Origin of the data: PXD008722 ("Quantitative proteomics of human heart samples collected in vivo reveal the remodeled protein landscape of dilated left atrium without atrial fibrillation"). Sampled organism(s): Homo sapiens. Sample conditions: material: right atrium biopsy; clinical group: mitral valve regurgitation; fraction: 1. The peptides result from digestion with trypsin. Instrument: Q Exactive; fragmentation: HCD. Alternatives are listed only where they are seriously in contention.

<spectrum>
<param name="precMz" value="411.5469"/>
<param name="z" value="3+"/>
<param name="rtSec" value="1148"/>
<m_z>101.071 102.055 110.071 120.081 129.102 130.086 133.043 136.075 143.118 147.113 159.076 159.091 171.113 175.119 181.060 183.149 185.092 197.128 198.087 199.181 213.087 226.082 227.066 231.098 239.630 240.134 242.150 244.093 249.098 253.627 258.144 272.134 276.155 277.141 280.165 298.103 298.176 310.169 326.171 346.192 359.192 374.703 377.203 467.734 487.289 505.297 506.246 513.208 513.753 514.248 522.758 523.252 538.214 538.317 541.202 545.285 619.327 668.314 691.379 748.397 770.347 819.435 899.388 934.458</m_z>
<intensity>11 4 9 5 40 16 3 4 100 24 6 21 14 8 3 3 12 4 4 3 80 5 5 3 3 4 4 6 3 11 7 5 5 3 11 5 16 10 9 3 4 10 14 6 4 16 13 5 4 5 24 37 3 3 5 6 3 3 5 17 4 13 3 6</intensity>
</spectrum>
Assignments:
143.118  a2
213.087  int(TE-H2O)
129.102  y1-H2O
523.252  y9-NH3(2+)
522.758  y9-H2O(2+)
147.113  y1
159.091  imm W
748.397  y6
130.086  y1-NH3
505.297  y4
377.203  y3
171.113  b2
819.435  y7
101.071  imm Q
374.703  y6(2+)
258.144  y2-H2O
467.734  y8(2+)
244.093  int(QD)
934.458  y8
691.379  y5
276.155  y2
102.055  imm E
487.289  y4-H2O
242.150  int(LQ)
359.192  y3-H2O
346.192  y5(2+)
231.098  int(TE)
Interpretation: GLQDAGWKTEK
Confidence in the match: 99%
Modified residues: none
Monoisotopic mass: 1231.6197 Da
Explained intensity: 70%
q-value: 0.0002
From protein: RUS family member 1 (RUSF1, Q96GQ5)
Position in protein: 437-447
Order not fixed by the main ion series: G1-L2